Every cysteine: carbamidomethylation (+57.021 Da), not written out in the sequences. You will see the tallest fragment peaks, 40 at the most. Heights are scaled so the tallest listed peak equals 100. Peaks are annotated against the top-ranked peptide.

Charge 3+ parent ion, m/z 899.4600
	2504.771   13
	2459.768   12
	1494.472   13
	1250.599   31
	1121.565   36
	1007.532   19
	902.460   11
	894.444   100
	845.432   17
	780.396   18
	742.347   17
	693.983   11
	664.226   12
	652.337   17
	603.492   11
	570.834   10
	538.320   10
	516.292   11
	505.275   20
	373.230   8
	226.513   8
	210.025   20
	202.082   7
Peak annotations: [(202.08, "int SN"), (373.23, "b3"), (505.28, "y5"), (652.34, "y6"), (780.40, "y7"), (845.43, "b14 2+"), (894.44, "y8"), (1007.53, "y9"), (1121.57, "y10"), (1250.60, "y11")]
Possible sequences:
- KIMKPISNFNCLENINQFSTAAR: high, 90%
Modified residues: only the fixed ones
Theoretical neutral mass: 2695.3574 Da
Precursor mass error: +0.3 ppm
Backbone bonds with an ion: 8 of 22
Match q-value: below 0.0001

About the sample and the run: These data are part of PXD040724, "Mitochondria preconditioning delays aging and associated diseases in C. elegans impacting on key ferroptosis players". The sample was obtained from Caenorhabditis elegans. About 4000 worms per sample lysed with a TissueLyser II, in-solution tryptic digestion, micro-SPE clean-up, LC-MS/MS on a Q Exactive. Conditions of this sample: material: whole worms; extract: tryptic digest of worm lysate. Proteins were digested with trypsin. The mass spectrometer used for acquisition was Q Exactive.